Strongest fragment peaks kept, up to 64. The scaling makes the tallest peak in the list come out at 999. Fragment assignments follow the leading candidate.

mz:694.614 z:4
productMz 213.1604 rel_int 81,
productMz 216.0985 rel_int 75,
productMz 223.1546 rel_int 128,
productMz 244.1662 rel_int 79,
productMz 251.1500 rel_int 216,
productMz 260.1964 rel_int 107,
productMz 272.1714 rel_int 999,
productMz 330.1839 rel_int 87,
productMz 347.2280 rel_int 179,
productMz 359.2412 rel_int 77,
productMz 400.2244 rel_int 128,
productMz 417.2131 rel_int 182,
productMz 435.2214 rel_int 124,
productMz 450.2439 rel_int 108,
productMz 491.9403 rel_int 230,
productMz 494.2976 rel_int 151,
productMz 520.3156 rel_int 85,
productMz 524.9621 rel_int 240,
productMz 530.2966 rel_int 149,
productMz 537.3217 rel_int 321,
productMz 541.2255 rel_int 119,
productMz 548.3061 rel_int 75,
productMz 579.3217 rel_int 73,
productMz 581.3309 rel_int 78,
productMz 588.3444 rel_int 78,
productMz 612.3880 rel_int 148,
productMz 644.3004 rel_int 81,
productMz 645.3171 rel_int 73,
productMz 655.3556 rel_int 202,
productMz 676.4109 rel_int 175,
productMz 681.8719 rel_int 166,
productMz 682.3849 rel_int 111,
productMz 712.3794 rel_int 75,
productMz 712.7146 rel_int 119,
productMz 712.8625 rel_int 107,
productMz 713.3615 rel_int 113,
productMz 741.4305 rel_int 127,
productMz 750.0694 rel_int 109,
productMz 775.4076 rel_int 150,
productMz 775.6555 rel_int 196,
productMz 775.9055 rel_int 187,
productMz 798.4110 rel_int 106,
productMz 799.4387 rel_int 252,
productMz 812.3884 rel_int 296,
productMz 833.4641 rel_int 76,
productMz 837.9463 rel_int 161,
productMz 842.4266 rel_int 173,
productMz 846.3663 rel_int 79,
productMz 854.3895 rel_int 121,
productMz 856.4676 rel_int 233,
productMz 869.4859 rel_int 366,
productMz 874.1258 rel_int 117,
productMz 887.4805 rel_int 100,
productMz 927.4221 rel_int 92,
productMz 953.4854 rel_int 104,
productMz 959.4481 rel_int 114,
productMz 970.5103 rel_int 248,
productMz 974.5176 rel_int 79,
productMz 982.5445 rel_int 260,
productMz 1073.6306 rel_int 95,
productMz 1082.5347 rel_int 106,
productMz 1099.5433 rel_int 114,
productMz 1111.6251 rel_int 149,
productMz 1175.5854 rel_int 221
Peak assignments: 272.1714 is y2 +PR; 644.3004 is y6; 812.3884 is y8 +PA; 927.4221 is y9 +D; 842.4266 is y23^3; 251.1500 is b2 +HL; 491.9403 is b13^3; 524.9621 is b14^3 +V; 579.3217 is b15^3 +Y; 655.3556 is b17^3 +LD; 223.1546 is a2; 541.2255 is int PADAAD
Sequence: HLAITPARLHPHEVYLDPADAADPR (0.90)
Molecular formula: C124H191N37O36 | Calculated monoisotopic mass: 2774.4252 Da | Bond coverage: 8 of 24 | Protein match: HECT domain E3 ubiquitin protein ligase 4 (Hectd4, E9Q2E4) | Position in protein: 3900-3924 | Species: Mus musculus | Observed mass: 2774.427 Da
Probably mixed in: IRTLQEQLENGPNTQLAR [z=3] - 359.2412 is y3; 588.3444 is y5; 799.4387 is y7; 856.4676 is y8; 869.4859 is b7; 970.5103 is y9; 1099.5433 is y10

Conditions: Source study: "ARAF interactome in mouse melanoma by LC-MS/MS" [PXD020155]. Organism: Mus musculus. Sample details: strain: NRAS-mutated mouse melanoma cells; material: cultured melanoma cells; medium: HAM F-12 with 10% fetal bovine serum; extract: anti-ARAF immunoprecipitation, on-bead tryptic digest. Proteins were cut into peptides with trypsin. How were the spectra acquired? On Q Exactive HF-X, using HCD.